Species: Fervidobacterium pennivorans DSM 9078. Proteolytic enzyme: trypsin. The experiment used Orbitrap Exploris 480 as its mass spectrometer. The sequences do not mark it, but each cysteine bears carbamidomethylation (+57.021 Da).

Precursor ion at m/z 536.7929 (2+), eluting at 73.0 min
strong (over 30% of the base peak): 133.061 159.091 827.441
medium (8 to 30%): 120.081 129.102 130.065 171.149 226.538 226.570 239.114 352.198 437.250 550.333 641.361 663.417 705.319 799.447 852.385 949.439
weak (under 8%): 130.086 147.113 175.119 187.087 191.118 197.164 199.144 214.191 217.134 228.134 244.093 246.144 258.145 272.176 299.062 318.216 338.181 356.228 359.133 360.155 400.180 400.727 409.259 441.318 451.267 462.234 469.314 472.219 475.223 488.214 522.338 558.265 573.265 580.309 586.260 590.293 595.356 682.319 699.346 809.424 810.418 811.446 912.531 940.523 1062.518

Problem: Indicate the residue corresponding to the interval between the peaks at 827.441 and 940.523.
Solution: The interval measures 113.082 and matches leucine or isoleucine (L/I), residue mass 113.084.

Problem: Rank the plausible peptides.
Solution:
1. KINIGDWIN [0.98]

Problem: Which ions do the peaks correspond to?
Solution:
  133.061 y1
  159.091 imm(W)
  827.441 b7
  641.361 b6
  799.447 a7
  586.260 y5-18
  359.133 internal GDW
  246.144 y2
  469.314 b4
  228.134 y2-18
  810.418 b7-17
  940.523 b8
  912.531 a8
  441.318 a4
  472.219 internal IGDW
  356.228 b3
  809.424 b7-18
  699.346 y6-18
  400.180 internal NIGD
  214.191 a2

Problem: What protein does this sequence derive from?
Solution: ABC-type dipeptide transport system, periplasmic component (Ferpe_0409, H9UAK6), residues 177 to 185.